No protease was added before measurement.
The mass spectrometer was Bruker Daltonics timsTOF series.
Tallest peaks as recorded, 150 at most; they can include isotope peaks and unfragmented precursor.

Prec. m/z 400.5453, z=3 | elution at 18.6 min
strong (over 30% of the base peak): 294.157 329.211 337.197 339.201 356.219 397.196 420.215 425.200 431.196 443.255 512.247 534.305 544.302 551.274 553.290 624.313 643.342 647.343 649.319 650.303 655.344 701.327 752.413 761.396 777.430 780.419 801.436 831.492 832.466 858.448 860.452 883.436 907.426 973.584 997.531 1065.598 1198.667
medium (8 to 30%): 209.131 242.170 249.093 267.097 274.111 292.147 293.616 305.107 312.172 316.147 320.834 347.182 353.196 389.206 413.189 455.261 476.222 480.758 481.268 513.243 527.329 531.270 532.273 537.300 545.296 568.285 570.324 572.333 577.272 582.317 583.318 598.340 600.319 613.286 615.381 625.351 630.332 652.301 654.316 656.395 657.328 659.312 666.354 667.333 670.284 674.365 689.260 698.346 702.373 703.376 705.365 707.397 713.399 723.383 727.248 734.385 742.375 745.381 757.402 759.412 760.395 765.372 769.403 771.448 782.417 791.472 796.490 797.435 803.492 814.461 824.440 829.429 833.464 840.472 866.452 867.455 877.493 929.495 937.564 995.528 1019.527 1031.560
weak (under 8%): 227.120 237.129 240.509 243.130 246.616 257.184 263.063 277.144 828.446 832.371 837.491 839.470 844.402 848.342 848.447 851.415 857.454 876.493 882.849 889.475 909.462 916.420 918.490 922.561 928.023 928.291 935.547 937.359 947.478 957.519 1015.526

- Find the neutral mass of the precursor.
  Neutral mass: 1198.614 Da; formula: (m/z − 1.00728) × 3.

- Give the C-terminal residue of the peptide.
  That is tryptophan (W).

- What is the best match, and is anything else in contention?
  * HVGMKNLKSW | confident, 99%

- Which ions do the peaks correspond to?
  420.215 (y3) | 647.343 (y5) | 237.129 (b2) | 294.157 (b3) | 425.200 (b4) | 553.290 (b5) | 277.144 (b5++) | 667.333 (b6) | 780.419 (b7) | 995.528 (b9) | 274.111 (y2-H2O) | 630.332 (y5-NH3) | 889.475 (y7-NH3) | 649.319 (b6-H2O) | 650.303 (b6-NH3) | 209.131 (a2) | 397.196 (a4) | 752.413 (a7) | 600.319 (precursor++)

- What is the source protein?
  Pumilio homolog 3 (PUM3, Q15397), residues 584 to 593.